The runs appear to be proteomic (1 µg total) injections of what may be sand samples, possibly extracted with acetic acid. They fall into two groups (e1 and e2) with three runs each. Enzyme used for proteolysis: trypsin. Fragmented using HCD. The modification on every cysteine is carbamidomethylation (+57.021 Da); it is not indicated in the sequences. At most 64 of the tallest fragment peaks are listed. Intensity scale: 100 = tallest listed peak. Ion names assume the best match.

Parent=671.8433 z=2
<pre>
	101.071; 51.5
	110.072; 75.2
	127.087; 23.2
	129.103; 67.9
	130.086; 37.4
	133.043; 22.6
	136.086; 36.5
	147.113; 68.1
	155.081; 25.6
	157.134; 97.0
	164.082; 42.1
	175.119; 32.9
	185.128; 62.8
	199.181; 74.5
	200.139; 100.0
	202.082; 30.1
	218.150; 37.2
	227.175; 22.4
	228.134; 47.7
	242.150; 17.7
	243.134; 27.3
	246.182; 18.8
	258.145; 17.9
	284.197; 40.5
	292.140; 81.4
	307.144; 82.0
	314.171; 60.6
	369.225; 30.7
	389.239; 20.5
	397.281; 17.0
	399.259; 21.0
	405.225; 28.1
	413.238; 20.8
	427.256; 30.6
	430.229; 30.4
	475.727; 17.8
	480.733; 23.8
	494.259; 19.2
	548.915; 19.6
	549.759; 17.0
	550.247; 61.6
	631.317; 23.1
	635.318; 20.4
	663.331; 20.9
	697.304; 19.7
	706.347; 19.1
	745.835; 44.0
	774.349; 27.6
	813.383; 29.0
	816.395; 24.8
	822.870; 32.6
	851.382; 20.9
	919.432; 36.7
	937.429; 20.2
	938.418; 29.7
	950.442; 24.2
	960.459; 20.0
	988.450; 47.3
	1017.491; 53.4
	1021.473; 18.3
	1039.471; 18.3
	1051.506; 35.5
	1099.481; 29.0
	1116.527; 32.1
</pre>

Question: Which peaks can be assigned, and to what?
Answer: 147.11 -> y1+ +K | 218.15 -> y2+ +A | 494.26 -> y4+ +FE | 631.32 -> y5+ +H | 816.40 -> y7+ +GQ | 988.45 -> y9+ +GD | 227.18 -> b2+ +IL | 129.10 -> y1-H2O+ | 130.09 -> y1-NH3+ | 200.14 -> y2-H2O+ | 1099.48 -> y10-NH3+ | 549.76 -> y10-H2O++ | 550.25 -> y10-NH3++ | 199.18 -> a2+ | 663.33 -> precursor-NH3++ | 101.07 -> imm Q | 110.07 -> imm H

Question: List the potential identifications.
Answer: ILQGDGQHFEAK
Reliability: almost certain, 99%
Further peaks fit a co-eluting peptide: ALEGPGPGEDAAHSENNPPR (3+, m/z 672.31): 175.12 -> y1+ | 185.13 -> b2+ | 314.17 -> b3+ | 369.23 -> y3+ | 813.38 -> y7+ | 950.44 -> y8+ | 1021.47 -> y9+